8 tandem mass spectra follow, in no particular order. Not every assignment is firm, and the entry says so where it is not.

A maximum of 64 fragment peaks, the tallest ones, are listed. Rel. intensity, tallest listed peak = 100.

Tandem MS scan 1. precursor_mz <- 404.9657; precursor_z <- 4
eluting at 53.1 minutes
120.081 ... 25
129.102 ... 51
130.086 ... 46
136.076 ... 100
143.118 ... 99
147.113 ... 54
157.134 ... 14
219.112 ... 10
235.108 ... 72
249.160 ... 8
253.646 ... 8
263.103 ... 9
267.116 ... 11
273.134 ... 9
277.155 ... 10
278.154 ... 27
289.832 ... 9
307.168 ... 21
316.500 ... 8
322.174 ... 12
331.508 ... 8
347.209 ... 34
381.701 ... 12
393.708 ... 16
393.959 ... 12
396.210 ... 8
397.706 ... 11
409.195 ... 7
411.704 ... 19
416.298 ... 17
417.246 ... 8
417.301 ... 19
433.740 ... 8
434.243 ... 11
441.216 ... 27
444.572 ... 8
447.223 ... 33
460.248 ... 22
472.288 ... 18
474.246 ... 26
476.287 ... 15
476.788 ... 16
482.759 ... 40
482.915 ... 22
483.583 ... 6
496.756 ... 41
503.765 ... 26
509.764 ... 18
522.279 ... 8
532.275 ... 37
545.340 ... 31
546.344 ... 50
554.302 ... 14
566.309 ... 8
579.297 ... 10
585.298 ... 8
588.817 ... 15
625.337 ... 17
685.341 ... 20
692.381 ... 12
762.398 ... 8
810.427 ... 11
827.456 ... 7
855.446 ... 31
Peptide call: IDRH(cam)LYHALYMK (tentative) / (cam)-IDRHLYHALYMK (doubtful) / ID(cam)RHLYHALYMK (doubtful)
What each peak is for the leading candidate:
| m/z | ion |
|---|---|
| 129.10 | y1-H2O |
| 130.09 | y1-NH3 |
| 136.08 | Y immonium |
| 147.11 | y1 |
| 278.15 | y2 |
| 331.51 | b7^3 |
| 381.70 | y6^2 |
| 441.22 | y3 |
| 496.76 | b7^2 |
| 532.28 | b8^2 |
| 554.30 | y4 |
| 579.30 | b4 |
| 588.82 | b9^2 |
| 625.34 | y5 |
| 692.38 | b5 |
| 762.40 | y6 |
| 827.46 | a6 |
| 855.45 | b6 |

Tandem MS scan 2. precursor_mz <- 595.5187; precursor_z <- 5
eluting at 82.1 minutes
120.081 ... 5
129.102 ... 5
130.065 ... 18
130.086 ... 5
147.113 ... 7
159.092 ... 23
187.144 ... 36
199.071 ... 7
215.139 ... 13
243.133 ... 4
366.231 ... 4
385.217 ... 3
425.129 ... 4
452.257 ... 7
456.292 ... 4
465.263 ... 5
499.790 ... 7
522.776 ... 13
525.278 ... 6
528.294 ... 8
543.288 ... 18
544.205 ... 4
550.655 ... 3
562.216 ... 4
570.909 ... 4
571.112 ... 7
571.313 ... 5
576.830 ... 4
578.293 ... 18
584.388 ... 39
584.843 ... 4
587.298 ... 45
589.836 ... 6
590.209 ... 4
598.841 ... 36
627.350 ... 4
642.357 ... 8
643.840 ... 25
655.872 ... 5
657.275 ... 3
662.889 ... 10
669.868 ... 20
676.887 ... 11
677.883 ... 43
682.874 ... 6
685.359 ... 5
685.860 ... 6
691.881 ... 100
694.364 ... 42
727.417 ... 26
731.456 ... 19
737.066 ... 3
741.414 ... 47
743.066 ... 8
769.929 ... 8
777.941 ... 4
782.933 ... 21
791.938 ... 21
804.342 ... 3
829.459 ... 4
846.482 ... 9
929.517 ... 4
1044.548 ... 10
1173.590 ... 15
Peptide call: no reliable match

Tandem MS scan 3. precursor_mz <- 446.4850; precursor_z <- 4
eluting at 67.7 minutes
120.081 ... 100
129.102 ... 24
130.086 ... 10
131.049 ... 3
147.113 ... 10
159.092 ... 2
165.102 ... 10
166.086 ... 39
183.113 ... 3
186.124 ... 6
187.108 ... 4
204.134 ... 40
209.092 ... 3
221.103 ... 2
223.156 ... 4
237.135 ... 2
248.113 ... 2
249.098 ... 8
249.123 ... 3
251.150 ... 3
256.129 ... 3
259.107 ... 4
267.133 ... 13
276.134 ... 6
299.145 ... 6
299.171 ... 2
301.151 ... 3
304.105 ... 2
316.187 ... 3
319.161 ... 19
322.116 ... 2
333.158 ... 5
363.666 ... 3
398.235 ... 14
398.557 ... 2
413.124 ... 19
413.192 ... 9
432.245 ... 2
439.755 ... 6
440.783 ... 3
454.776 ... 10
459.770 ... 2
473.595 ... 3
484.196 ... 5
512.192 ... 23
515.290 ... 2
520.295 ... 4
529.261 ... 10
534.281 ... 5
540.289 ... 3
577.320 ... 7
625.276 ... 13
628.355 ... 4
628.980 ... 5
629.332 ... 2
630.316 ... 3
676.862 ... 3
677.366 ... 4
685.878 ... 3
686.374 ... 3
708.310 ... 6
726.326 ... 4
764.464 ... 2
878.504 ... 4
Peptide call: FQHILRIMNTN(-nh3)IDGK (tentative)
What each peak is:
| m/z | ion |
|---|---|
| 120.08 | F immonium |
| 129.10 | y1-H2O |
| 130.09 | y1-NH3 |
| 147.11 | y1 |
| 186.12 | y2-H2O |
| 187.11 | y2-NH3 |
| 204.13 | y2 |
| 223.16 | int(HI-CO) |
| 251.15 | int(HI) |
| 256.13 | y5-H2O^2 |
| 259.11 | b2-NH3 |
| 276.13 | b2 |
| 301.15 | y3-H2O |
| 319.16 | y3 |
| 398.24 | b6^2 |
| 413.19 | b3 |
| 432.25 | y4 |
| 454.78 | b7^2 |
| 520.30 | b8^2 |
| 529.26 | y5 |
| 577.32 | b9^2 |
| 629.33 | y11^2 |
| 677.37 | y12-NH3^2 |
| 685.88 | y12^2 |
| 686.37 | y12^2 isotope |

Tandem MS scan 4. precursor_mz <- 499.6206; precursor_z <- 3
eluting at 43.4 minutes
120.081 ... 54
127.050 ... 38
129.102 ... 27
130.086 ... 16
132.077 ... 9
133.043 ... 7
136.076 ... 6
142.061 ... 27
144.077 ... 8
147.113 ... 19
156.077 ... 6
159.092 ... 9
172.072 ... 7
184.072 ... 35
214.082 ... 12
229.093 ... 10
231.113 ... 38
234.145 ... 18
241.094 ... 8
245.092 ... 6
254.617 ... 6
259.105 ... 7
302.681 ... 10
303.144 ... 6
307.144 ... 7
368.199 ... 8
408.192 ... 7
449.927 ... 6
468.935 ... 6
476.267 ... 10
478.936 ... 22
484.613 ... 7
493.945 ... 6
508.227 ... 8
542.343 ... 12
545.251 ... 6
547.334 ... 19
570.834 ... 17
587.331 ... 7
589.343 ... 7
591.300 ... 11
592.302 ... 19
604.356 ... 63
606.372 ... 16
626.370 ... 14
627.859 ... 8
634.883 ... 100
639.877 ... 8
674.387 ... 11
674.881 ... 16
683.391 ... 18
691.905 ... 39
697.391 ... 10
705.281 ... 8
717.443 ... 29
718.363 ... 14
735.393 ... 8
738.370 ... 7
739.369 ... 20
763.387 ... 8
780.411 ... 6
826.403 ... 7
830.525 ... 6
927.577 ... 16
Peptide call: (cam)-GNGQRPLLGPRFK (fairly confident)
Modified residues: carbamidomethylation on the N-terminus
Taxon: Trichoplusia ni
Stretches of unproven order: P10-F12
What each peak is:
| m/z | ion |
|---|---|
| 120.08 | F immonium |
| 129.10 | y1-H2O |
| 130.09 | y1-NH3 |
| 144.08 | int(NG-CO) |
| 147.11 | y1 |
| 172.07 | int(NG) |
| 229.09 | b2 |
| 302.68 | y5^2 |
| 493.95 | precursor-NH3^3 |
| 542.34 | y9^2 |
| 547.33 | y4 |
| 587.33 | y5-NH3 |
| 604.36 | y5 |
| 606.37 | y10^2 |
| 626.37 | y11-NH3^2 |
| 634.88 | y11^2 |
| 683.39 | y12-NH3^2 |
| 691.91 | y12^2 |
| 717.44 | y6 |
| 763.39 | b7-NH3 |
| 780.41 | b7 |
| 830.53 | y7 |
| 927.58 | y8 |

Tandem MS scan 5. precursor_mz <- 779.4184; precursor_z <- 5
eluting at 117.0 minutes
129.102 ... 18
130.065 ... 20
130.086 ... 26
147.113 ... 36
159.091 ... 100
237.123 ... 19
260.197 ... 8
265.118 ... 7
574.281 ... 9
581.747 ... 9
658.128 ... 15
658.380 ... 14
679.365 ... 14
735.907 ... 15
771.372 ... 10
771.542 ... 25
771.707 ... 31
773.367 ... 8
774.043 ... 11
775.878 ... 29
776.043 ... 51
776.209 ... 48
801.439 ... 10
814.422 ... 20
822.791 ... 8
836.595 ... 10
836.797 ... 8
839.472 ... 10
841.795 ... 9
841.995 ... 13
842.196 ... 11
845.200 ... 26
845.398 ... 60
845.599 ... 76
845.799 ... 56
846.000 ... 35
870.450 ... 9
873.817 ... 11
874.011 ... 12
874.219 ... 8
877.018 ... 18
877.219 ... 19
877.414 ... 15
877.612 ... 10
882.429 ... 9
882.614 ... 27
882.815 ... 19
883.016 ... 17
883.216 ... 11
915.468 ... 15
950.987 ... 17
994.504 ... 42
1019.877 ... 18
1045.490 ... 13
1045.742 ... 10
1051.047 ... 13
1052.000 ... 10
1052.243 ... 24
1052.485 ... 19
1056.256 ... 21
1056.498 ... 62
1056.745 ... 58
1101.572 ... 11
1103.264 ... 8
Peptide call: QTVGSQFRLSLSALMATLSATTPHYVRC(cam)IKPNDTK isolated at M+1 (tentative)
What each peak is:
| m/z | ion |
|---|---|
| 129.10 | y1-H2O |
| 130.09 | y1-NH3 |
| 147.11 | y1 |
| 574.28 | y5 |
| 679.37 | b13-H2O^2 |
| 735.91 | b14-H2O^2 |
| 814.42 | y13^2 |
| 915.47 | y15^2 |
| 950.99 | y16^2 |
| 994.50 | y17^2 |
| 1051.05 | y18^2 |
| 1101.57 | y19^2 |

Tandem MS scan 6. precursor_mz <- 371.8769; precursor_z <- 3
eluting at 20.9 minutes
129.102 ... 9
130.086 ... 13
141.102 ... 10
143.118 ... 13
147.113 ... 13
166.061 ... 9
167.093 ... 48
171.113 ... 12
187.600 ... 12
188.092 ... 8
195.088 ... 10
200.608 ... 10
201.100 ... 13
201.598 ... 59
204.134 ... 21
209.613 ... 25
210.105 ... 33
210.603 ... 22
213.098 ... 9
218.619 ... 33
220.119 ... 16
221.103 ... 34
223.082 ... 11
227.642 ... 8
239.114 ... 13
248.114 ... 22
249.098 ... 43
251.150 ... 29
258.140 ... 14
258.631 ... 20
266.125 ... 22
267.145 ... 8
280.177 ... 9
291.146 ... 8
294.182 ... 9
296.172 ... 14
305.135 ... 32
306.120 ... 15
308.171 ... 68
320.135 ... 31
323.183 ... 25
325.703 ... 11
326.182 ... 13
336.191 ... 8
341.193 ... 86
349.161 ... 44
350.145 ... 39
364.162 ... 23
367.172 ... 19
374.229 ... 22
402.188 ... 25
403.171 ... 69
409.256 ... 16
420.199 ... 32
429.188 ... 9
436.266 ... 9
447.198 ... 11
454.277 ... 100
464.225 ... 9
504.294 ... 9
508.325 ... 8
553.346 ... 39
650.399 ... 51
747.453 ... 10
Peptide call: QHTPPVLH(cam)K (leaning)
What each peak is:
| m/z | ion |
|---|---|
| 129.10 | y1-H2O |
| 130.09 | y1-NH3 |
| 147.11 | y1 |
| 227.64 | y3^2 |
| 248.11 | b2-H2O |
| 249.10 | b2-NH3 |
| 266.13 | b2 |
| 294.18 | int(PPV) |
| 323.18 | y2-H2O |
| 325.70 | y5^2 |
| 341.19 | y2 |
| 349.16 | b3-H2O |
| 350.15 | b3-NH3 |
| 367.17 | b3 |
| 374.23 | y6^2 |
| 436.27 | y3-H2O |
| 447.20 | b4-NH3 |
| 454.28 | y3 |
| 464.23 | b4 |
| 504.29 | int(PVLH(cam)) |
| 553.35 | y4 |
| 650.40 | y5 |
| 747.45 | y6 |

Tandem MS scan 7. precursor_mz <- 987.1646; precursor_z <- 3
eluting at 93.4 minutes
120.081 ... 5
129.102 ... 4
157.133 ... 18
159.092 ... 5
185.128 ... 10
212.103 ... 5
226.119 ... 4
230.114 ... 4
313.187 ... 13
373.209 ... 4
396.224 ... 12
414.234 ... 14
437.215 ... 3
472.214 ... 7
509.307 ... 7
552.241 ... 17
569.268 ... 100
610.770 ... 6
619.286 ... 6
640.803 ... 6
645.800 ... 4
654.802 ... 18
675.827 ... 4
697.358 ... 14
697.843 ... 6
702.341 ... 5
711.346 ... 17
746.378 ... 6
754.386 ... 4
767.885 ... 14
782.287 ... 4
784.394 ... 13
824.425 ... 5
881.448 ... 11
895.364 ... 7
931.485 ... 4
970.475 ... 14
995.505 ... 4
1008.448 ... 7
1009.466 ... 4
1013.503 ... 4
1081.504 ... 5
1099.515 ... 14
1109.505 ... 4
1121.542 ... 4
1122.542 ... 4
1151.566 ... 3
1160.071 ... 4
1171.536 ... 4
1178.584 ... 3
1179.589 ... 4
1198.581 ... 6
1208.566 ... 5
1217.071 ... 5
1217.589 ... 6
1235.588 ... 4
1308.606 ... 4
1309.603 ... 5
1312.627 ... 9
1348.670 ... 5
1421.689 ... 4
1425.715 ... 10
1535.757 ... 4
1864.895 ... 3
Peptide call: AIQTLN(deam)GHGYDHLILNVEWSKPPQNN (leaning)
What each peak is:
| m/z | ion |
|---|---|
| 157.13 | a2 |
| 159.09 | W immonium |
| 185.13 | b2 |
| 212.10 | int(QT-H2O) |
| 226.12 | int(PQ) |
| 230.11 | int(QT) |
| 313.19 | b3 |
| 396.22 | b4-H2O |
| 414.23 | b4 |
| 437.22 | int(PPQN) |
| 472.21 | y4 |
| 509.31 | b5-H2O |
| 552.24 | y5-NH3 |
| 569.27 | y5 |
| 645.80 | b12-H2O^2 |
| 654.80 | b12^2 |
| 697.36 | y6 |
| 702.34 | b13-H2O^2 |
| 711.35 | b13^2 |
| 767.89 | b14^2 |
| 784.39 | y7 |
| 824.43 | b15^2 |
| 881.45 | b16^2 |
| 970.48 | y8 |
| 995.51 | b18^2 |
| 1081.50 | y9-H2O |
| 1099.52 | y9 |
| 1122.54 | y19-NH3^2 |
| 1171.54 | b11 |
| 1198.58 | y10 |
| 1208.57 | y21-NH3^2 |
| 1217.07 | y21^2 |
| 1308.61 | b12 |
| 1309.60 | b12 isotope |
| 1312.63 | y11 |
| 1348.67 | b24-NH3^2 |
| 1421.69 | b13 |
| 1425.72 | y12 |

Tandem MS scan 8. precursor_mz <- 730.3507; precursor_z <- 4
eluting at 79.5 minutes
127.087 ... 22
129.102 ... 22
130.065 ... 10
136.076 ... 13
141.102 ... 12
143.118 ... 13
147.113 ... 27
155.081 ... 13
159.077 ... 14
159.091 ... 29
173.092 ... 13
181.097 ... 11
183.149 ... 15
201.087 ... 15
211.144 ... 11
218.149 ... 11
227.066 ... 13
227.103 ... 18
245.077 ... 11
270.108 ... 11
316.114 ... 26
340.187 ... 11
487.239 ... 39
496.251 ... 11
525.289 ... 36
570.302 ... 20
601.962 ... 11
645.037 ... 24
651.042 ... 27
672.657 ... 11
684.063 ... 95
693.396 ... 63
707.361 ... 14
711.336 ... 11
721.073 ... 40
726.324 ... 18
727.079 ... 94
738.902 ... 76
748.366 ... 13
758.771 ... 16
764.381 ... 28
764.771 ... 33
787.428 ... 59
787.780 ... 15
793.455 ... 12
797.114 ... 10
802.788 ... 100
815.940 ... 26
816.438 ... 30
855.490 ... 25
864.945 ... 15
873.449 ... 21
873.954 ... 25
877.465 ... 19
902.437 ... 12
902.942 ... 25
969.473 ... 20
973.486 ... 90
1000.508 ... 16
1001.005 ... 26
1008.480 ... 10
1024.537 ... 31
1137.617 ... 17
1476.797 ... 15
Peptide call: IGEEQTAEDAEDGPPELLFIH(cam)GGHTAK (doubtful)
What each peak is:
| m/z | ion |
|---|---|
| 129.10 | y1-H2O |
| 143.12 | a2 |
| 147.11 | y1 |
| 218.15 | y2 |
| 270.11 | int(DGP) |
| 316.11 | int(GEE) |
| 340.19 | int(PEL) |
| 496.25 | y5-NH3 |
| 525.29 | y14^3 |
| 570.30 | y6 |
| 711.34 | b7-H2O |
| 738.90 | y13^2 |
| 764.38 | y7 |
| 787.43 | y14^2 |
| 815.94 | y15^2 |
| 816.44 | y15^2 isotope |
| 864.95 | y16-NH3^2 |
| 873.45 | y16^2 |
| 873.95 | y16^2 isotope |
| 877.47 | y8 |
| 973.49 | y18^2 |
| 1024.54 | y9 |
| 1137.62 | y10 |
| 1476.80 | y13 |

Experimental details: Derived from Trichoplusia ni. Proteolysis: trypsin. Instrument = Orbitrap Exploris 480; fragmentation = HCD.